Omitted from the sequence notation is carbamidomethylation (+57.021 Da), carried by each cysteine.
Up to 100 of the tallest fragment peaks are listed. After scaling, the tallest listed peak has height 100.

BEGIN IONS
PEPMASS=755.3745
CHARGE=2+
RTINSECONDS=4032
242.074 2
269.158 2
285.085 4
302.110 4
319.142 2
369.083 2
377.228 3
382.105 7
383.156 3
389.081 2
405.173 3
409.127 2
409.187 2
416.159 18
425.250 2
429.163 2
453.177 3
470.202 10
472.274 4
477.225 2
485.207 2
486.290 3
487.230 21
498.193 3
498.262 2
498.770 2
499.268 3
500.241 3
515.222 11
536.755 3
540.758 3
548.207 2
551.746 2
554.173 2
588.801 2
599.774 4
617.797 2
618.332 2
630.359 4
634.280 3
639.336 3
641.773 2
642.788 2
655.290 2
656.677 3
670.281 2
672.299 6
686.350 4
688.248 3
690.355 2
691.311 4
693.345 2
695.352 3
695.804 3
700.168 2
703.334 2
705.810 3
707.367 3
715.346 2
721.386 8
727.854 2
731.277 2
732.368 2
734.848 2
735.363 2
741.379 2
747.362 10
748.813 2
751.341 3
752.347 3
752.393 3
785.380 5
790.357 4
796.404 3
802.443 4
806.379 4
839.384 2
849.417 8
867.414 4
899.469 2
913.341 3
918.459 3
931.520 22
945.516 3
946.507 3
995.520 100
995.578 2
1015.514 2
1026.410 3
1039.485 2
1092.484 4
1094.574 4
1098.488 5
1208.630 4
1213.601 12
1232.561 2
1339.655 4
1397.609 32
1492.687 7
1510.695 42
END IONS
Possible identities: {"WDNVPILNM(+15.99)YTK": "fairly high, 90%"}
Modifications: oxidation on M9 | Chemical formula: C69H104N16O20S | Error: +0.7 ppm | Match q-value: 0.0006 | Residues the ladder does not order: W1-D2, P5-I6, N8-K12
Fragment assignments: {"302.110": "b2", "416.159": "b3", "487.230": "a4", "498.193": "b4-NH3", "498.262": "y8(2+)", "515.222": "b4", "672.299": "y5", "721.386": "y6-CH4SO", "785.380": "y6", "931.520": "y8-CH4SO", "995.520": "y8", "1094.574": "y9", "1208.630": "y10"}

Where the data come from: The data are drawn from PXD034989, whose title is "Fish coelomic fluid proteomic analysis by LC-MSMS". Proteolysis was carried out with trypsin. Data were collected on timsTOF Pro.